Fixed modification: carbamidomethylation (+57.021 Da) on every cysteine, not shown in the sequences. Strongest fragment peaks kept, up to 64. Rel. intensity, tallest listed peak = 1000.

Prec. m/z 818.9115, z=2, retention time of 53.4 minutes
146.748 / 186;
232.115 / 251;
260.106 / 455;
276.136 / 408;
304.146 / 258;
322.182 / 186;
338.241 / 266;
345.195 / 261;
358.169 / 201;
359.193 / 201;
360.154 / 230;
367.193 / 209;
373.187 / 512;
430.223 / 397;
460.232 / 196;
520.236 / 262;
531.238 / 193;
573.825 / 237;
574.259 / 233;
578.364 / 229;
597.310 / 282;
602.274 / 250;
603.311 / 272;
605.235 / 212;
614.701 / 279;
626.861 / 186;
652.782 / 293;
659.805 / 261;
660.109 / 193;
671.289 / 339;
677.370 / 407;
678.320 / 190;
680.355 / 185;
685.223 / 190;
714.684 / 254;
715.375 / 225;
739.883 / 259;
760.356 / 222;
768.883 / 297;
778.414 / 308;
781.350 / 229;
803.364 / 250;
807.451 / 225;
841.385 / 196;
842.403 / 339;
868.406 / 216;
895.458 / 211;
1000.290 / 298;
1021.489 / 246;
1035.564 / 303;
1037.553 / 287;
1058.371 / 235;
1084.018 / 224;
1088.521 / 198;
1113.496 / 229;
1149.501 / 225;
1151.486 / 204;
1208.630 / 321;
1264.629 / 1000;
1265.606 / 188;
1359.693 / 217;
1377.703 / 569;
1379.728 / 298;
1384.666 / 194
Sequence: CVIGGDGSLTGANLFR - uncertain, 40% / CVIGGDGSLTGANIFR - uncertain, 40%
The I/L forms fit the peaks equally well.
Neutral mass: 1635.808 Da
Annotated peaks (best match): 232.115 a2; 260.106 b2; 322.182 y2; 345.195 a3; 359.193 GSLT internal; 373.187 b3; 677.370 y6; 680.355 y14-H2O^2; 778.414 y7; 841.385 b9-H2O; 1035.564 y10; 1088.521 b12; 1264.629 y13; 1359.693 y14-H2O; 1377.703 y14

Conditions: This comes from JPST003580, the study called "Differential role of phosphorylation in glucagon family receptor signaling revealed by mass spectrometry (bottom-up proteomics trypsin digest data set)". organism=Homo sapiens. Sample details: strain: FreeStyle 293-F; material: cells; treatment: vehicle (DMSO); time: 10 min. The sample was digested using trypsin.